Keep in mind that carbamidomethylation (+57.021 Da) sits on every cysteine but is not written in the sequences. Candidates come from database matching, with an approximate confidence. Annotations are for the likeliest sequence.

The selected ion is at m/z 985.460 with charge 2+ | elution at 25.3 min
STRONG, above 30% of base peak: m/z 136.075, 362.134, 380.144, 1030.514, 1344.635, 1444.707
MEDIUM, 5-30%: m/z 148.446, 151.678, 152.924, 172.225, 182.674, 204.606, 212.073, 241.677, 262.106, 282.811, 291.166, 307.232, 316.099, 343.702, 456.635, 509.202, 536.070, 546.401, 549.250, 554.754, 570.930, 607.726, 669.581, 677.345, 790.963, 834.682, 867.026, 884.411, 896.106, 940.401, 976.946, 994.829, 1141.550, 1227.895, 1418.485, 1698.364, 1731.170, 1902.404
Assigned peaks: 291.17 (y3); 549.25 (y5); 677.35 (y6); 1030.51 (y9); 1344.64 (y12); 380.14 (b3); 940.40 (b8); 1141.55 (y10-NH3); 362.13 (b3-H2O); 509.20 (b4-H2O); 976.95 (p-NH3^2); 136.08 (imm Y)
Sequence: ESYFVDAQPQQKEEGSK
Chance of being right: 0.90
Modifications: none
Calculated mass: 1968.9065 Da
Matched intensity: 53%
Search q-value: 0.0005
Neutral mass: 1968.905 Da

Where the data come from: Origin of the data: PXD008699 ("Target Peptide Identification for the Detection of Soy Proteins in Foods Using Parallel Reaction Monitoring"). Source species: Glycine max. Recorded for this sample: material: seed (soy ingredient); extract: Tris-HCl urea DTT PVPP buffer, tryptic digest. Protein cleavage by trypsin. Which instrument and fragmentation? Q Exactive and HCD.